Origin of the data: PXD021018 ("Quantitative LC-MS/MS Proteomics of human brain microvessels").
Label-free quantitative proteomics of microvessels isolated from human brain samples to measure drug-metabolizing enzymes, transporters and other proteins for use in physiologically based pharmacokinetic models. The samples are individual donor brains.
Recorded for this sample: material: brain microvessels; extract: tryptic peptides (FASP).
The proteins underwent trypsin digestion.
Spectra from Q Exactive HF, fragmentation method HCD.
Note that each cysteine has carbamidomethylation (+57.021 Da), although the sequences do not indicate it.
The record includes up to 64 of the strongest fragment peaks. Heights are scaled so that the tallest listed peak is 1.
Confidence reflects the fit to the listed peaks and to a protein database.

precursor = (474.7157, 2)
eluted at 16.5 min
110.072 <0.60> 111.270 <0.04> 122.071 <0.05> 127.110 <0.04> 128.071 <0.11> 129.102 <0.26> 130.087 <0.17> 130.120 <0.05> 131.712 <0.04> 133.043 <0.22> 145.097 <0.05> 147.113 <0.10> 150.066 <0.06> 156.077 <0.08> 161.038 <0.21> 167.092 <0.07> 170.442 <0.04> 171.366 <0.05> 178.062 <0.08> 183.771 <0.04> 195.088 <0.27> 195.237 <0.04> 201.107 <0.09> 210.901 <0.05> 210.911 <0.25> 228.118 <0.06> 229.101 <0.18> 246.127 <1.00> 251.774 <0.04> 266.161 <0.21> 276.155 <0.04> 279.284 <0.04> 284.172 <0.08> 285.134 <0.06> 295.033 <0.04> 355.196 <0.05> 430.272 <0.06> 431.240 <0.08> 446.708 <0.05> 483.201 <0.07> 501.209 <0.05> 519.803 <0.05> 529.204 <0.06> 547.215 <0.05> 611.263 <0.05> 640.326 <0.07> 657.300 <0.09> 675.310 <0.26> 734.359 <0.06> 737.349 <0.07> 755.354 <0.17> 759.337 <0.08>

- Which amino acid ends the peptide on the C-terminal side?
  Lysine, written K.

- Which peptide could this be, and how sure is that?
  CIEDFHK
Reliability: 0.95
Runners-up: none

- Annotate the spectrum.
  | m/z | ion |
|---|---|
| 246.127 | a2 |
| 110.072 | immonium H |
| 129.102 | y1-18 |
| 675.310 | y5 |
| 133.043 | a1 |
| 266.161 | y2-18 |
| 130.087 | y1-17 |
| 147.113 | y1 |
| 657.300 | y5-18 |
| 284.172 | y2 |
| 431.240 | y3 |
| 529.204 | internal EDFH |
| 285.134 | internal FH |

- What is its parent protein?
  Lipoma-preferred partner (LPP, Q93052), residues 524 to 530.

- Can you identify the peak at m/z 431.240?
  m/z 431.240: y3, the last 3 residues (FHK), charge 1+.

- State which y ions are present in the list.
  y1, y2, y3 and y5.

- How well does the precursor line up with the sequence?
  Against the calculated m/z of 474.7158, the error is -0.3 ppm.